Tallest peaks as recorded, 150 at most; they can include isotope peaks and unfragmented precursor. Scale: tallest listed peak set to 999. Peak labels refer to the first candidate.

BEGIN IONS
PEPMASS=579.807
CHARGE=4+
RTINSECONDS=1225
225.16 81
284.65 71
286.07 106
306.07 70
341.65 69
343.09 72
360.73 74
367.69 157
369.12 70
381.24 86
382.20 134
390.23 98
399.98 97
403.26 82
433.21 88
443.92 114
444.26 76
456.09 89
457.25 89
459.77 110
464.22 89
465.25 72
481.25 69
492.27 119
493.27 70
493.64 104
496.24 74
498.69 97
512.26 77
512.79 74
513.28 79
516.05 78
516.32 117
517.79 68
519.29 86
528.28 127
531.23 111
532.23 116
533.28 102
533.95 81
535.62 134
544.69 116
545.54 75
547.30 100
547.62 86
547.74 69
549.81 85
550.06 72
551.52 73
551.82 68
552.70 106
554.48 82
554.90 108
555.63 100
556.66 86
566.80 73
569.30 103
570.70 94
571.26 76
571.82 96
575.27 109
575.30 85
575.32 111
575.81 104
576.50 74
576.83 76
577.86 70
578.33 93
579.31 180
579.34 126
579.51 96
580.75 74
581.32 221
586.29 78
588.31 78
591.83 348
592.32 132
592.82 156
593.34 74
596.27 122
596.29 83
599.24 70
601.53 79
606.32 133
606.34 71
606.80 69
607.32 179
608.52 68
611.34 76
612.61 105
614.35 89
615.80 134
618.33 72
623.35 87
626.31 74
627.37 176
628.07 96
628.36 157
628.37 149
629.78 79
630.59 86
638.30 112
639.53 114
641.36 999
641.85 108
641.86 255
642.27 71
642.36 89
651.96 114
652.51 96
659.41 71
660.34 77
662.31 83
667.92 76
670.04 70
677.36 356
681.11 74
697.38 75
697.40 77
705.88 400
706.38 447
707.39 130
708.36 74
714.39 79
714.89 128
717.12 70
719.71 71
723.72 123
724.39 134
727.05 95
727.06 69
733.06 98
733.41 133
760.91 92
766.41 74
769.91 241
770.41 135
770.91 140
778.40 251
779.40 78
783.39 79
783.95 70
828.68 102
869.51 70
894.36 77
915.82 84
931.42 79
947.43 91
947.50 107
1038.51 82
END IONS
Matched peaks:
TAQR internal: 457.25
b9++: 512.79
b10-H2O++: 547.30
prec-H2O++++: 575.30
y5-H2O: 588.31
b11++: 591.83
b11++ iso1: 592.32
b11++ iso2: 592.82
y5: 606.32
b5: 614.35
y12-NH3++: 638.30
b12++: 641.36
b12++ iso1: 641.86
b12++ iso2: 642.36
y6-NH3: 660.34
y6: 677.36
b13-NH3++: 697.38
b13++: 705.88
b13++ iso1: 706.38
b20+++: 733.06
b14-H2O++: 760.91
b14++: 769.91
b14++ iso1: 770.41
b14++ iso2: 770.91
y7: 778.40
y7 iso1: 779.40
Candidate: MARVREPAISAVEQTAQRTTT, very likely, 90%
PTMs: none
Chemical formula: C95H166N32O33S
Monoisotopic mass: 2315.2016 Da
Intensity explained: 31%
Cleavages seen: 9 of 20
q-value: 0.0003
Protein: Titin (Ttn, A2ASS6)
Protein's organism: Mus musculus

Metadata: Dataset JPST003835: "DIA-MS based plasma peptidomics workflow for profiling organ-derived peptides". The sample was prepared from Mus musculus. Sample details: material: muscle; extract: endogenous peptide extract. Undigested sample; no protease applied. Note that the instrument was timsTOF HT.